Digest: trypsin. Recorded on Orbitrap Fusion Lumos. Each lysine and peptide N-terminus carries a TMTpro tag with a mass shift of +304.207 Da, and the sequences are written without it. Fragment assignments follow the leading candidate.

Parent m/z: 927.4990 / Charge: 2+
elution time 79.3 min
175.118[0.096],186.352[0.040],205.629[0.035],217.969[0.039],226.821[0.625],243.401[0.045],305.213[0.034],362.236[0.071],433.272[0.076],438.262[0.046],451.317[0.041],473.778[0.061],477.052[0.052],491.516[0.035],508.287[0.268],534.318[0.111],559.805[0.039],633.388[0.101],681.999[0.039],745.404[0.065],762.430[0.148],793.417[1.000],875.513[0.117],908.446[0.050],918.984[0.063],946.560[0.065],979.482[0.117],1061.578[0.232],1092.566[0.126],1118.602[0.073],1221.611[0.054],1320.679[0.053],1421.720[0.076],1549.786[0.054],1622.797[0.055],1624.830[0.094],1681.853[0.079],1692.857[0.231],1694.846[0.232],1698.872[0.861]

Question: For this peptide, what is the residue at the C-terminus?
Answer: Arginine, i.e. R.

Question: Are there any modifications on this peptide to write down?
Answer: Modifications to report: none.

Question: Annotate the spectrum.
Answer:
mz,ion
175.12,y1 +R
508.29,y4 +GYL
793.42,y7 +GVE
908.45,y8 +D
979.48,y9 +A
1092.57,y10 +L
1221.61,y11 +E
1320.68,y12 +V
1421.72,y13 +T
362.24,b1 +G
433.27,b2 +A
534.32,b3 +T
633.39,b4 +V
762.43,b5 +E
875.51,b6 +L
946.56,b7 +A
1061.58,b8 +D
1118.60,b9 +G
918.98,precursor-NH3 2+
305.21,cleaved tag

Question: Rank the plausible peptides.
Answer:
  GATVELADGVEGYLR, 0.99

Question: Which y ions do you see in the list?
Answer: y1, y4, y7, y8, y9, y10, y11, y12 and y13.

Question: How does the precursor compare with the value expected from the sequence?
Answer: The calculated value is m/z 927.5000, and the resulting error is -1.1 ppm.